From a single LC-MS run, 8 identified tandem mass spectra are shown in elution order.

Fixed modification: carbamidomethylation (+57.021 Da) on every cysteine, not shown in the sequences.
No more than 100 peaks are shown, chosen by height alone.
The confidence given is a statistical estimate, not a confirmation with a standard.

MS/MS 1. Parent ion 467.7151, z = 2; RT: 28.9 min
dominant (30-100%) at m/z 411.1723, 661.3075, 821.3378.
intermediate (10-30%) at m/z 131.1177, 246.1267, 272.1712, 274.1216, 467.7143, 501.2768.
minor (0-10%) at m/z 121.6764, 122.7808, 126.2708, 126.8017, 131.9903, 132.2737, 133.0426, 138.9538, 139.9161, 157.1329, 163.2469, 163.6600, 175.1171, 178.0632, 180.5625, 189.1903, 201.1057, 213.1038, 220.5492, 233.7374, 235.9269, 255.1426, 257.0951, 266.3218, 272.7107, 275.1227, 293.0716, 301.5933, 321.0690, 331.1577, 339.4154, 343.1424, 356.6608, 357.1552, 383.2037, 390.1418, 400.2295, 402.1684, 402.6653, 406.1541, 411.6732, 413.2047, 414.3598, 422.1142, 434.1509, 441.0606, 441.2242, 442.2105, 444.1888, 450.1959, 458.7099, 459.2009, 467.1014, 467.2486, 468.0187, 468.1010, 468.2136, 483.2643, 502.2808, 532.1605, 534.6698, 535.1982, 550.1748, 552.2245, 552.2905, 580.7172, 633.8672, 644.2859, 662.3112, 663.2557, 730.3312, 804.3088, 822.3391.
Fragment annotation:
133.0426 → imm. C(cam)
175.1171 → y1
246.1267 → a2
255.1426 → y2-17
272.1712 → y2
274.1216 → b2
275.1227 → b2 M+1
293.0716 → internal CC-28
321.0690 → internal CC
331.1577 → y5^2
383.2037 → y3-17
390.1418 → internal CTQ
400.2295 → y3
402.1684 → y6-18^2
406.1541 → a3
411.1723 → y6^2
411.6732 → y6^2 M+1
422.1142 → internal CCT
434.1509 → b3
458.7099 → precursor-18^2
459.2009 → precursor-17^2
467.7143 → precursor^2
468.2136 → precursor^2 M+1
483.2643 → y4-18
501.2768 → y4
502.2808 → y4 M+1
535.1982 → b4
550.1748 → internal CCTQ
644.2859 → y5-17
661.3075 → y5
662.3112 → y5 M+1
663.2557 → b5
804.3088 → y6-17
821.3378 → y6
822.3391 → y6 M+1
Candidate peptides:
  ICCTQPR (very strong)

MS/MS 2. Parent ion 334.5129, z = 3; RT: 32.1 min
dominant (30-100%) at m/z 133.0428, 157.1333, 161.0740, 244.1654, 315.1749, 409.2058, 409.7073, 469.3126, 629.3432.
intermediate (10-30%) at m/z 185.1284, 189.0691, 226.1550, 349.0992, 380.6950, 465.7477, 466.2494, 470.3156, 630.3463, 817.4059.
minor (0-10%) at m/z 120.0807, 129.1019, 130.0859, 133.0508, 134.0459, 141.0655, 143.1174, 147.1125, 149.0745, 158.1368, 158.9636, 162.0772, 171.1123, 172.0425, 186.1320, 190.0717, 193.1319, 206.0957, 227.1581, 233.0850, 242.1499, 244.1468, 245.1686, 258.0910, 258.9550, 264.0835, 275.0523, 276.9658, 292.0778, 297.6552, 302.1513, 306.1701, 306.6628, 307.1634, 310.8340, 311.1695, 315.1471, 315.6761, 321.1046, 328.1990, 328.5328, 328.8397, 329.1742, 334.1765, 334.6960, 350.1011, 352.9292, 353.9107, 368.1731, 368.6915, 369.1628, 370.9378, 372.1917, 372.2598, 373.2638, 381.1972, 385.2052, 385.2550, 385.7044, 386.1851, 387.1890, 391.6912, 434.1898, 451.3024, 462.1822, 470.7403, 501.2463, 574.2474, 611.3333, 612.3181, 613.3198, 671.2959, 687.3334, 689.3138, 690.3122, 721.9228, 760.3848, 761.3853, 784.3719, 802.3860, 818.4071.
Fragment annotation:
129.1019 → y1-18
130.0859 → y1-17
133.0428 → imm. C(cam)
134.0459 → imm. C(cam) M+1
143.1174 → internal LG-28
147.1125 → y1
157.1333 → a2
158.1368 → a2 M+1
161.0740 → internal GM-28
162.0772 → internal GM-28 M+1
171.1123 → internal LG
185.1284 → b2
186.1320 → b2 M+1
189.0691 → internal GM
190.0717 → internal GM M+1
226.1550 → y2-18
227.1581 → y2-18 M+1
242.1499 → b3
244.1654 → y2
245.1686 → y2 M+1
258.0910 → internal CP
264.0835 → internal MC-28
292.0778 → internal MC
302.1513 → internal LGM
306.6628 → y5-17^2
307.1634 → y5-17^2 M+1
310.8340 → y8^3
311.1695 → y8^3 M+1
315.1749 → y5^2
315.6761 → y5^2 M+1
328.8397 → precursor-17^3
329.1742 → precursor-17^3 M+1
349.0992 → internal GMC
350.1011 → internal GMC M+1
372.2598 → y3
373.2638 → y3 M+1
380.6950 → y6^2
381.1972 → y6^2 M+1
386.1851 → internal CPK
387.1890 → internal CPK M+1
409.2058 → y7^2
409.7073 → y7^2 M+1
451.3024 → y4-18
462.1822 → internal LGMC
465.7477 → y8^2
466.2494 → y8^2 M+1
469.3126 → y4
470.3156 → y4 M+1
612.3181 → y5-17
613.3198 → y5-17 M+1
629.3432 → y5
630.3463 → y5 M+1
760.3848 → y6
761.3853 → y6 M+1
817.4059 → y7
818.4071 → y7 M+1
Candidate peptides:
  ALGMCPKPK (very strong)

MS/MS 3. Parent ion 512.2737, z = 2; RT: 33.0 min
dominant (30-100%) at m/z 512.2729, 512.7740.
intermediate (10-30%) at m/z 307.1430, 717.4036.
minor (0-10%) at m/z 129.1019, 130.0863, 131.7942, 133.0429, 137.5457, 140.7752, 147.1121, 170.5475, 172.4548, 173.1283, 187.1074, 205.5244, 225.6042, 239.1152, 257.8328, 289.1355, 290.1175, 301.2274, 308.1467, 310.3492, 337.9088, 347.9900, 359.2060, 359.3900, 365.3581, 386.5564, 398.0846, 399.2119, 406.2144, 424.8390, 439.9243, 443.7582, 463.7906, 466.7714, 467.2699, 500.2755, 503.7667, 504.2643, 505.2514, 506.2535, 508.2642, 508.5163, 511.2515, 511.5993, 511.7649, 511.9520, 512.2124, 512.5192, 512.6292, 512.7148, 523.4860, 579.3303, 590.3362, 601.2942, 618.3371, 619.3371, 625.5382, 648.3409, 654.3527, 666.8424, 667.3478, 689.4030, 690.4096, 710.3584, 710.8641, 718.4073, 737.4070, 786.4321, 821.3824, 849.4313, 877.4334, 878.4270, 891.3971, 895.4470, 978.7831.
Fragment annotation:
129.1019 → y1-18
130.0863 → y1-17
133.0429 → imm. C(cam)
147.1121 → y1
290.1175 → y2-17
307.1430 → y2
308.1467 → y2 M+1
359.2060 → b6^2
406.2144 → y3
505.2514 → b4
506.2535 → b4 M+1
512.2729 → precursor^2
590.3362 → a5
618.3371 → b5
619.3371 → b5 M+1
717.4036 → b6
718.4073 → b6 M+1
877.4334 → b7
Candidate peptides:
  RYANIVCK (strong)

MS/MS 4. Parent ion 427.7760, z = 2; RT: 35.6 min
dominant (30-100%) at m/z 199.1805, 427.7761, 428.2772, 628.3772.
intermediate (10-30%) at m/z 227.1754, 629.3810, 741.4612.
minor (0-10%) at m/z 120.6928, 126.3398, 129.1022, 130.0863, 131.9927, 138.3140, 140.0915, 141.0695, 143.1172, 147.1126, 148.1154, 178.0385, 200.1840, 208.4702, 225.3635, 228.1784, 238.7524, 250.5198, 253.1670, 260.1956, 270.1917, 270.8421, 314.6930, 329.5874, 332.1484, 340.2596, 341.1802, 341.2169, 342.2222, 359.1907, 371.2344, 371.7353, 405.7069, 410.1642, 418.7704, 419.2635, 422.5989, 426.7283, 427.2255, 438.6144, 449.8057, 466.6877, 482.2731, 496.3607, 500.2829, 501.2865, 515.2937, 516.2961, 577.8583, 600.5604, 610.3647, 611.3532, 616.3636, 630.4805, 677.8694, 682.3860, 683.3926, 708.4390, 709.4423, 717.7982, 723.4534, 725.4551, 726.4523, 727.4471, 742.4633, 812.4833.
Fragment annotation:
129.1022 → y1-18
130.0863 → y1-17
147.1126 → y1
148.1154 → y1 M+1
199.1805 → a2
200.1840 → a2 M+1
227.1754 → b2
228.1784 → b2 M+1
270.1917 → internal LR
314.6930 → y5^2
340.2596 → b3
341.1802 → y3-18
359.1907 → y3
371.2344 → y6^2
371.7353 → y6^2 M+1
418.7704 → precursor-18^2
419.2635 → precursor-17^2
427.7761 → precursor^2
428.2772 → precursor^2 M+1
482.2731 → internal LRPD
496.3607 → b4
515.2937 → y4
516.2961 → y4 M+1
610.3647 → y5-18
611.3532 → y5-17
628.3772 → y5
629.3810 → y5 M+1
708.4390 → b6
709.4423 → b6 M+1
723.4534 → y6-18
741.4612 → y6
742.4633 → y6 M+1
Candidate peptides:
  LILRPDK (very strong)

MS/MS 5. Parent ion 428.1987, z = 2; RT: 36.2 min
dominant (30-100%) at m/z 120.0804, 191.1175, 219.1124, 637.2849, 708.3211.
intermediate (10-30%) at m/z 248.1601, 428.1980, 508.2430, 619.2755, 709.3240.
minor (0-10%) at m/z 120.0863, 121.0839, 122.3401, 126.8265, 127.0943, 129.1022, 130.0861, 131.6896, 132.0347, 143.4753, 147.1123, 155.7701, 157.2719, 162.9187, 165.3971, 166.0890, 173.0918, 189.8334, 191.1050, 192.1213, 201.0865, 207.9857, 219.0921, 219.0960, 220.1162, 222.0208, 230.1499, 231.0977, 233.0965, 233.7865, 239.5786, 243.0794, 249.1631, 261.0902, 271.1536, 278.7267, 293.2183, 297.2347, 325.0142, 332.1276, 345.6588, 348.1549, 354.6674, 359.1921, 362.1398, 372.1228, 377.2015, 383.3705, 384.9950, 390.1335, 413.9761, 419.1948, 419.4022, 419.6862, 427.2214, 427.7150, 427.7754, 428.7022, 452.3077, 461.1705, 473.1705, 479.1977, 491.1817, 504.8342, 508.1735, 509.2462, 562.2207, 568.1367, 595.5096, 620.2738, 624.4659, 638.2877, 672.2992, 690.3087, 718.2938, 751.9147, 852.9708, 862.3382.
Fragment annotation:
120.0804 → imm. F
121.0839 → imm. F M+1
129.1022 → y1-18
130.0861 → y1-17
147.1123 → y1
173.0918 → internal AE-28
191.1175 → a2
192.1213 → a2 M+1
201.0865 → internal AE
219.1124 → b2
220.1162 → b2 M+1
230.1499 → y2-18
231.0977 → internal ET
233.0965 → internal EM-28
243.0794 → internal EM-18
248.1601 → y2
249.1631 → y2 M+1
261.0902 → internal EM
332.1276 → internal AEM
345.6588 → y6-18^2
348.1549 → b3
354.6674 → y6^2
359.1921 → y3-18
362.1398 → internal MET
372.1228 → internal EME-18
377.2015 → y3
390.1335 → internal EME
419.1948 → precursor-18^2
419.6862 → precursor-17^2
428.1980 → precursor^2
428.7022 → precursor^2 M+1
461.1705 → internal AEME
479.1977 → b4
491.1817 → internal EMET
508.2430 → y4
509.2462 → y4 M+1
619.2755 → y5-18
620.2738 → y5-18 M+1
637.2849 → y5
638.2877 → y5 M+1
690.3087 → y6-18
708.3211 → y6
709.3240 → y6 M+1
Candidate peptides:
  FAEMETK (very strong)

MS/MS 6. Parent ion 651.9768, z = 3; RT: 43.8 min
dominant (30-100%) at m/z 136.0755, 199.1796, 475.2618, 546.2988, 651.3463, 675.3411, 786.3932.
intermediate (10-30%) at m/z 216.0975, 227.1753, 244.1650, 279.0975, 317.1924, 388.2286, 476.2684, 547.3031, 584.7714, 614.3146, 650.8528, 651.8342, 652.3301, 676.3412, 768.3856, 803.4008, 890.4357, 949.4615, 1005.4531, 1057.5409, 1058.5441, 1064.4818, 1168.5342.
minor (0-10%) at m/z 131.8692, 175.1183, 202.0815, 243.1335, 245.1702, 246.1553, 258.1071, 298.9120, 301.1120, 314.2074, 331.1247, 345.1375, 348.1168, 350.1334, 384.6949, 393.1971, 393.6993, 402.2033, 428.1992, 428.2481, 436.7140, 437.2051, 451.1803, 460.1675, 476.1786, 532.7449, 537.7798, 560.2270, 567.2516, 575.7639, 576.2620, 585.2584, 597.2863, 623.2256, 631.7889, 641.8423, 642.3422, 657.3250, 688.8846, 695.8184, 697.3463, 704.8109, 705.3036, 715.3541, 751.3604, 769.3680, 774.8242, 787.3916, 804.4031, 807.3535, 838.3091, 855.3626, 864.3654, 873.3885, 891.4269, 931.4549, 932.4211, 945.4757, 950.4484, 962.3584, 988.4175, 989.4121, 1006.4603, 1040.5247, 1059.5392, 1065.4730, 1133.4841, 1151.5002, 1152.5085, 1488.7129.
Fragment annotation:
136.0755 → imm. Y
175.1183 → y1
199.1796 → a2
202.0815 → internal SN
216.0975 → internal SQ
227.1753 → b2
246.1553 → y2
258.1071 → internal QE
279.0975 → internal YD
301.1120 → internal NGE
314.2074 → b3
317.1924 → y3
331.1247 → internal DSQ
345.1375 → internal SQE
350.1334 → internal AYD
388.2286 → y4
393.1971 → y8-18^2
393.6993 → y8-18^2 M+1
402.2033 → y8^2
428.2481 → b4
436.7140 → y9-18^2
437.2051 → y9-17^2
451.1803 → internal TAYD
460.1675 → internal DSQE
475.2618 → y5
476.2684 → y5 M+1
546.2988 → y6
547.3031 → y6 M+1
575.7639 → y11-18^2
576.2620 → y11-18^2 M+1
584.7714 → y11^2
597.2863 → b6-17
614.3146 → b6
657.3250 → y7-18
675.3411 → y7
676.3412 → y7 M+1
697.3463 → b7-18
715.3541 → b7
768.3856 → b8-18
769.3680 → b8-17
786.3932 → b8
787.3916 → b8 M+1
803.4008 → y8
804.4031 → y8 M+1
855.3626 → y17-18^2
864.3654 → y17^2
890.4357 → y9
931.4549 → b9-18
932.4211 → b9-17
949.4615 → b9
988.4175 → y10-17
989.4121 → y10-17 M+1
1005.4531 → y10
1006.4603 → y10 M+1
1064.4818 → b10
1168.5342 → y11
Candidate peptides:
  LLSNGETAYDSQEASAAAR (very strong)

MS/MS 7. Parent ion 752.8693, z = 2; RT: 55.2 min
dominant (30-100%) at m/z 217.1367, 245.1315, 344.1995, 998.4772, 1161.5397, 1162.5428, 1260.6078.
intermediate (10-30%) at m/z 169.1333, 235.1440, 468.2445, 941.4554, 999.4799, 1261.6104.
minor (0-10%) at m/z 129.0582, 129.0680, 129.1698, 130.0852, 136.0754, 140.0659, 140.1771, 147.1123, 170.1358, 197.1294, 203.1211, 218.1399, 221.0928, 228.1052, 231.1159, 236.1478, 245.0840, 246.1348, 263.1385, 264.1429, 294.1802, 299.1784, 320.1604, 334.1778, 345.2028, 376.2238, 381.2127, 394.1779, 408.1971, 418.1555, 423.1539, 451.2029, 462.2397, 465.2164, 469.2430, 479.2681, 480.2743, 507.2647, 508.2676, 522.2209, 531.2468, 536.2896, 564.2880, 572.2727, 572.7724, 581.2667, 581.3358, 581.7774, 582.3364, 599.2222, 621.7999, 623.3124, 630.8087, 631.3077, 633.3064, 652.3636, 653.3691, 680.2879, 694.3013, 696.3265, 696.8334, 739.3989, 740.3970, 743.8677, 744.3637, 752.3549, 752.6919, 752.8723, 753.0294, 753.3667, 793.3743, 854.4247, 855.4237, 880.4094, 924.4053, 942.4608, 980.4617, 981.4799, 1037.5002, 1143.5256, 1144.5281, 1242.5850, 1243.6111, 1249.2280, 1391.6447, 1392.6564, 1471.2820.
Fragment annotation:
130.0852 → y1-17
136.0754 → imm. Y
147.1123 → y1
203.1211 → internal MV-28
217.1367 → a2
218.1399 → a2 M+1
221.0928 → internal YG
231.1159 → internal MV
235.1440 → internal VY-28
236.1478 → internal VY-28 M+1
245.1315 → b2
246.1348 → b2 M+1
263.1385 → internal VY
264.1429 → internal VY M+1
294.1802 → y2
320.1604 → internal VYG
344.1995 → b3
345.2028 → b3 M+1
381.2127 → y3
394.1779 → internal MVY
451.2029 → internal MVYG
468.2445 → y4
479.2681 → a4
480.2743 → a4 M+1
507.2647 → b4
508.2676 → b4 M+1
536.2896 → a5
564.2880 → b5
572.2727 → y11-18^2
572.7724 → y11-18^2 M+1
621.7999 → y12-18^2
630.8087 → y12^2
631.3077 → y12^2 M+1
633.3064 → b6-18
652.3636 → y6
653.3691 → y6 M+1
696.3265 → y13^2
696.8334 → y13^2 M+1
739.3989 → y7
740.3970 → y7 M+1
743.8677 → precursor-18^2
744.3637 → precursor-18^2 M+1
752.8723 → precursor^2
854.4247 → y8
855.4237 → y8 M+1
924.4053 → b9
941.4554 → y9
942.4608 → y9 M+1
980.4617 → y10-18
998.4772 → y10
999.4799 → y10 M+1
1037.5002 → b10
1143.5256 → y11-18
1144.5281 → y11-18 M+1
1161.5397 → y11
1162.5428 → y11 M+1
1260.6078 → y12
1261.6104 → y12 M+1
1391.6447 → y13
1392.6564 → y13 M+1
Candidate peptides:
  IMVYGSDSAISSFK (very strong)

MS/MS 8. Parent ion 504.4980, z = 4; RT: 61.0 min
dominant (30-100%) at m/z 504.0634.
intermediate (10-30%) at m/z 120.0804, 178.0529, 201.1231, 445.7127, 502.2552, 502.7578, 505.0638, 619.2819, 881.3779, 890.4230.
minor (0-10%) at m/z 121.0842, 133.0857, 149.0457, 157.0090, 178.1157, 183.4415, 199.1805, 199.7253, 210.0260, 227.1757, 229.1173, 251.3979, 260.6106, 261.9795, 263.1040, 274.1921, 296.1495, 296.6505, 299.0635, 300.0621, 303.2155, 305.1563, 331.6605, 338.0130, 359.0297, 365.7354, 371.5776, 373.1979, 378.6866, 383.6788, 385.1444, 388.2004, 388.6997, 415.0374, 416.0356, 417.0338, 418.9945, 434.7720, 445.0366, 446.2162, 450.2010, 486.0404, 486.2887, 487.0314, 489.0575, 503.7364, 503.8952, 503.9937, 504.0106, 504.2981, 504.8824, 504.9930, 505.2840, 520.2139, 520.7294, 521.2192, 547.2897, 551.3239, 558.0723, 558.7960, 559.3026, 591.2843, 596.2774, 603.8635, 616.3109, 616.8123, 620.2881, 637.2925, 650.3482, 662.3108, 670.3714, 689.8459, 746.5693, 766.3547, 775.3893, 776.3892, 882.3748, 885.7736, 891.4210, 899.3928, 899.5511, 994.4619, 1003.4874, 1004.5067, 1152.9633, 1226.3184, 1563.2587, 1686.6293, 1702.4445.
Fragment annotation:
120.0804 → imm. F
121.0842 → imm. F M+1
199.1805 → internal II-28
201.1231 → internal DI-28
227.1757 → internal II
229.1173 → internal DI
260.6106 → b5-18^2
263.1040 → internal FD
303.2155 → y2
331.6605 → y5^2
383.6788 → b7-18^2
388.2004 → y6^2
388.6997 → y6^2 M+1
445.7127 → y7^2
446.2162 → y7^2 M+1
450.2010 → b8^2
502.2552 → y8^2
502.7578 → y8^2 M+1
520.2139 → b5-18
521.2192 → b5-18 M+1
547.2897 → y4
558.7960 → y9^2
559.3026 → y9^2 M+1
616.3109 → y10^2
616.8123 → y10^2 M+1
619.2819 → b6-18
620.2881 → b6-18 M+1
637.2925 → b6
662.3108 → y5
689.8459 → y11^2
766.3547 → b7-18
775.3893 → y6
776.3892 → y6 M+1
881.3779 → b8-18
882.3748 → b8-18 M+1
890.4230 → y7
891.4210 → y7 M+1
899.3928 → b8
994.4619 → b9-18
1003.4874 → y8
Candidate peptides:
  EGVHDVFDIIDLDDEKR (very strong)

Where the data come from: The sample was obtained from Schizosaccharomyces pombe. Tandem affinity purification of Cwf28-TAP complexes; DTT reduction, iodoacetamide alkylation, overnight trypsin digestion, C18 microtip cleanup; nanoLC C18 60-min gradient on Orbitrap Elite, DDA Top15 HCD; technical duplicates; MaxQuant iBAQ. Conditions of this sample: strain: h- cwf28-TAP::KanMX4; genotype: Cwf28 C-terminally TAP-tagged; material: tandem affinity purification eluate from cells; treatment: bait: Cwf28-TAP; medium: YE + 5S, 32 °C; extract: tandem affinity purification, tryptic digest. The peptides come from proteins digested with trypsin. Which instrument and fragmentation? LTQ Orbitrap Elite and HCD.